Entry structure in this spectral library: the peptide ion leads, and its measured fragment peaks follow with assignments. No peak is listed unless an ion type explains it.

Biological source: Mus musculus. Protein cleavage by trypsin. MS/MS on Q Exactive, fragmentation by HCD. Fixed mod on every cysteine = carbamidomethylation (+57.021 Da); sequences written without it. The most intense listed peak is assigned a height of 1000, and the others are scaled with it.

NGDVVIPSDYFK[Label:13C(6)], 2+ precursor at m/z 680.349
120.08|105 <immonium F>
136.08|154 <immonium Y>
155.04|40 <b(2)-NH3+>
172.07|567 <b(2)+>
185.16|238 <int VI-CO>
213.16|209 <int VI>
269.09|87 <b(3)-H2O+>
270.07|138 <b(3)-NH3+>
272.12|38 <int GDV>
287.10|722 <b(3)+>
300.12|118 <int PSD>
300.20|51 <y(2)+>
358.17|104 <a(4)+>
369.14|121 <b(4)-NH3+>
386.17|354 <b(4)+>
463.18|119 <int PSDY>
463.26|118 <y(3)+>
468.21|38 <b(5)-NH3+>
485.23|120 <b(5)+>
610.25|86 <int PSDYF>
762.37|1000 <y(6)+>
875.46|329 <y(7)+>
974.53|284 <y(8)+>
1073.60|46 <y(9)+>
1190.54|46 <b(11)-NH3+>
Estimated confidence: 99%